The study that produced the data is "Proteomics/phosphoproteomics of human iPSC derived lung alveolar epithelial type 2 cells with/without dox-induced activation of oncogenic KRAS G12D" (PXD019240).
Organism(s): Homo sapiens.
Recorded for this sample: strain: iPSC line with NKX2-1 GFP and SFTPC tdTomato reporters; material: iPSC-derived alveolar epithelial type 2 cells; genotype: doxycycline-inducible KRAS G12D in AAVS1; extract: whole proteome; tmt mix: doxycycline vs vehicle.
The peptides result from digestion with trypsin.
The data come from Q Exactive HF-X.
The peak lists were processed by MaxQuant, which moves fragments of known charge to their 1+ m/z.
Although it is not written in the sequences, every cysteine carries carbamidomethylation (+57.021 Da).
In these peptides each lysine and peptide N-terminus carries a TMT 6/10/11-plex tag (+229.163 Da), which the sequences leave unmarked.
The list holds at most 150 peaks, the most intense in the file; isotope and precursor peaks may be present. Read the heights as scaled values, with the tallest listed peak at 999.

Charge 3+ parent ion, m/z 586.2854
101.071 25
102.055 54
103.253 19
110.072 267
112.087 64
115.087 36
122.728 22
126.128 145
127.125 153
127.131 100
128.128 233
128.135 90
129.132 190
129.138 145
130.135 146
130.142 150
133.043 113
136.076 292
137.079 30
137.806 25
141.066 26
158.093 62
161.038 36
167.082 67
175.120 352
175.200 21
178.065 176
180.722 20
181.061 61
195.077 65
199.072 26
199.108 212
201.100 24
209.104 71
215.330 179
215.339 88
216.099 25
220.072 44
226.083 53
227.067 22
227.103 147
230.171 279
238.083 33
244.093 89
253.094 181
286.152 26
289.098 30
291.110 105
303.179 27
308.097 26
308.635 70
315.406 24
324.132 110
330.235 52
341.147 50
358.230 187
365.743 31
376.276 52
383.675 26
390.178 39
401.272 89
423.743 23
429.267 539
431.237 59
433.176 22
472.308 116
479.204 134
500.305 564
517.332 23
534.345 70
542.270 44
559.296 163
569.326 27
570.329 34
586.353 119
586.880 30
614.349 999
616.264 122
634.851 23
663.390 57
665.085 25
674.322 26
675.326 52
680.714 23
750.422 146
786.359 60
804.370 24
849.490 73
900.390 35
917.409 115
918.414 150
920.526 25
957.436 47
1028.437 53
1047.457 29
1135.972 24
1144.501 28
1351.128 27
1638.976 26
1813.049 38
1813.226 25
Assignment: GAAANPENEDQQQR
Estimated confidence: very strong
Modifications: only the fixed ones; Monoisotopic mass: 1755.8339 Da; Explained intensity: 61%; Bonds covered: 10 of 13; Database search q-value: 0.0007; Residues whose order the peaks leave open: G1-A2, P6-E7, N8-E9
Assignments: immonium Q 101.07 | immonium E 102.06 | immonium R-NH3 112.09 | reporter 126.13 | reporter 127.13 | reporter 127.13 | reporter 128.13 | reporter 128.14 | reporter 129.13 | reporter 129.14 | reporter 130.14 | reporter 130.14 | y1-NH3 158.09 | y1 175.12 | int PE-CO 199.11 | int EN-CO 216.10 | int EN-H2O 226.08 | int PE 227.10 | cleaved tag 230.17 | int EN 244.09 | y2-NH3 286.15 | y2 303.18 | a2 330.24 | int NPE 341.15 | b2 358.23 | a3 401.27 | b3 429.27 | y3 431.24 | a4 472.31 | b4 500.31 | y4-NH3 542.27 | y4 559.30 | a5 586.35 | b5 614.35 | y5 674.32 | y7-NH3 900.39 | y7 917.41 | y8-H2O 1028.44